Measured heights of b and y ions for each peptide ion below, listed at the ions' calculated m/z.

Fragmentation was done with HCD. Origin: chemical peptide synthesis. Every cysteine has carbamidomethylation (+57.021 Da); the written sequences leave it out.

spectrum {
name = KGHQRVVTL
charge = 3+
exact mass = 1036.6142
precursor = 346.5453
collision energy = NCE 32
	132.102/100.0 y1
	162.095/3.8 b3²⁺
	186.124/7.3 b2
	233.150/31.5 y2
	304.175/77.5 b5²⁺
	323.183/10.8 b3
	353.709/71.9 b6²⁺
	403.243/48.6 b7²⁺
	451.241/8.4 b4
	453.767/8.9 b8²⁺
	607.342/13.9 b5
	706.411/12.8 b6
	715.446/5.0 y6
	805.479/6.2 b7
}

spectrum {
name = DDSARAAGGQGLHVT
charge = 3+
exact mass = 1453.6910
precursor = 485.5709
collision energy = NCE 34
	110.071/100.0 immonium H
	120.066/9.1 y1
	219.134/7.5 y2
	231.061/55.8 b2
	263.653/1.6 y5²⁺
	273.119/3.0 b5²⁺
	308.638/3.3 b6²⁺
	318.093/4.7 b3
	327.682/1.7 y6²⁺
	344.156/0.8 b7²⁺
	356.193/38.8 y3
	372.667/0.8 b8²⁺
	401.178/2.4 b9²⁺
	469.277/4.8 y4
	493.718/0.6 b11²⁺
	526.298/26.1 y5
	533.791/2.9 y11²⁺
	545.231/9.3 b5
	569.310/9.2 y12²⁺
	612.826/31.3 y13²⁺
	616.269/13.6 b6
	654.357/2.5 y6
	670.339/5.0 y14²⁺
	687.306/8.8 b7
	711.378/5.4 y7
	744.327/6.8 b8
	768.400/9.0 y8
	801.349/12.6 b9
	839.437/2.1 y9
	910.474/1.2 y10
	986.429/2.0 b11
	1099.513/2.5 b12
}

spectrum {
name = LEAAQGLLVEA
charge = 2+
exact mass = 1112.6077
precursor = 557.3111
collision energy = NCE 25
	219.098/56.2 y2
	243.134/19.1 b2
	314.171/11.8 b3
	318.166/26.9 y3
	385.208/5.0 b4
	431.250/9.1 y4
	570.288/12.8 b6
	683.372/51.3 b7
	729.414/6.5 y7
	796.456/100.0 b8
	895.525/56.3 b9
}

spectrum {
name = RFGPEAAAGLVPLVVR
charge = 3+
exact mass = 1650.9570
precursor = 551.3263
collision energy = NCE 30
	175.119/5.3 y1
	292.200/24.5 y5²⁺
	329.669/2.2 b6²⁺
	341.734/1.2 y6²⁺
	365.188/8.2 b7²⁺
	373.256/4.6 y3
	400.706/6.9 b8²⁺
	429.217/10.9 b9²⁺
	485.759/3.7 b10²⁺
	486.340/5.4 y4
	583.393/100.0 y5
	587.294/5.3 b5
	658.331/8.8 b6
	682.461/16.4 y6
	729.368/14.9 b7
	795.545/3.9 y7
	800.405/5.5 b8
	852.567/15.3 y8
	857.426/45.5 b9
	923.604/4.5 y9
	970.510/31.6 b10
	1069.579/7.7 b11
}

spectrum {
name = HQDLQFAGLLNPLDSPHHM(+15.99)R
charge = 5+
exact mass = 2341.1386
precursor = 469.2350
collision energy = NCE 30
	175.119/18.6 y1
	266.125/22.4 b2
	298.640/12.7 y4²⁺
	322.154/5.2 y2
	347.166/12.9 y5²⁺
	369.178/35.1 y9³⁺
	381.152/70.3 b3
	390.682/12.9 y6²⁺
	407.193/4.8 y10³⁺
	420.704/6.9 b7²⁺
	448.196/32.3 y7²⁺
	459.213/22.0 y3
	494.236/57.8 b4
	504.738/22.2 y8²⁺
	553.264/100.0 y9²⁺
	596.272/4.6 y4
	610.285/20.2 y10²⁺
	622.294/60.9 b5
	666.828/7.0 y11²⁺
	693.325/22.1 y5
	769.363/16.1 b6
	780.357/15.2 y6
	895.384/19.3 y7
	897.421/33.5 b8
	1010.505/17.8 b9
	1105.521/5.9 y9
}

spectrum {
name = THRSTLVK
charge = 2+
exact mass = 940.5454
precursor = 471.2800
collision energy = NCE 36
	147.113/95.2 y1
	239.114/7.2 b2
	246.181/16.8 y2
	292.151/18.0 b5²⁺
	348.693/19.4 b6²⁺
	395.215/6.9 b3
	583.295/39.2 b5
	696.379/100.0 b6
	703.446/7.0 y6
	795.447/26.8 b7
}

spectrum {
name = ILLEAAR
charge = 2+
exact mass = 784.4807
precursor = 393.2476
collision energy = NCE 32
	175.119/15.2 y1
	227.175/19.6 b2
	246.156/2.0 y2
	280.164/0.7 y5²⁺
	317.193/22.9 y3
	340.259/0.4 b3
	446.236/29.6 y4
	559.320/100.0 y5
	672.404/33.7 y6
}

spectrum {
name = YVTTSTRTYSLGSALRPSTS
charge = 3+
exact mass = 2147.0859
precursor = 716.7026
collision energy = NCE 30
	106.050/1.8 y1
	207.098/1.5 y2
	263.139/22.6 b2
	364.187/3.7 b3
	391.182/5.2 y4
	465.234/0.7 b4
	547.283/5.4 y5
	660.367/8.7 y6
	731.405/7.0 y7
	748.397/4.5 y14²⁺
	798.921/6.8 y15²⁺
	801.412/2.5 b15²⁺
	818.437/8.0 y8
	842.437/13.7 y16²⁺
	875.458/19.9 y9
	879.463/5.1 b16²⁺
	892.961/17.0 y17²⁺
	910.463/2.3 b8
	943.484/100.0 y18²⁺
	988.542/3.2 y10
	993.019/7.7 y19²⁺
	1073.526/1.8 b9
	1075.574/2.9 y11
	1160.558/3.6 b10
}

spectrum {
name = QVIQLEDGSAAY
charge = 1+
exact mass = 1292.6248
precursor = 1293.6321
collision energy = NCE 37
	182.081/5.6 y1
	228.134/100.0 b2
	253.118/5.5 y2
	341.218/99.8 b3
	468.209/21.3 y5
	469.277/27.7 b4
	582.361/4.9 b5
}

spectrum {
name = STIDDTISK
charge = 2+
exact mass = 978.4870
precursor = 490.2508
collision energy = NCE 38
	147.113/18.5 y1
	189.087/46.1 b2
	234.145/100.0 y2
	302.171/5.5 b3
	347.229/27.9 y3
	396.211/0.6 y7²⁺
	417.198/13.3 b4
	448.277/30.0 y4
	532.225/7.4 b5
	563.304/30.1 y5
	678.330/85.3 y6
	791.415/32.9 y7
	892.462/1.4 y8
}

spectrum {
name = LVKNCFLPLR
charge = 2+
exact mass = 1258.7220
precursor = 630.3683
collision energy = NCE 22
	175.119/5.8 y1
	213.160/8.3 b2
	341.255/5.4 b3
	385.256/28.8 y3
	455.298/6.2 b4
	498.340/7.4 y4
	524.292/100.0 y8²⁺
	573.826/16.3 y9²⁺
	615.328/4.2 b5
	645.408/9.2 y5
	762.397/4.4 b6
	805.439/9.2 y6
	875.481/15.6 b7
	919.482/38.1 y7
	1047.577/16.1 y8
	1085.618/3.2 b9
}

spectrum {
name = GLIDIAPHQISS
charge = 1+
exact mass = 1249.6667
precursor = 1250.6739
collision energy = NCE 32
	171.113/3.2 b2
	193.082/1.9 y2
	284.197/3.7 b3
	399.224/15.7 b4
	434.225/17.3 y4
	512.308/5.8 b5
	571.283/25.5 y5
	583.345/4.6 b6
	668.336/100.0 y6
	680.398/2.2 b7
	739.373/20.0 y7
	817.457/15.6 b8
	852.457/7.1 y8
	945.515/38.3 b9
	967.484/3.2 y9
	1058.599/23.1 b10
	1080.568/1.7 y10
	1145.631/5.1 b11
}

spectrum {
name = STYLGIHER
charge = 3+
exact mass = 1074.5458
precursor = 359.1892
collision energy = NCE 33
	175.119/42.5 y1
	189.087/8.9 b2
	221.114/21.2 y3²⁺
	277.656/4.4 y4²⁺
	304.162/17.2 y2
	306.167/15.2 y5²⁺
	362.709/12.4 y6²⁺
	441.220/41.7 y3
	554.305/10.5 y4
	611.326/100.0 y5
	724.410/33.2 y6
}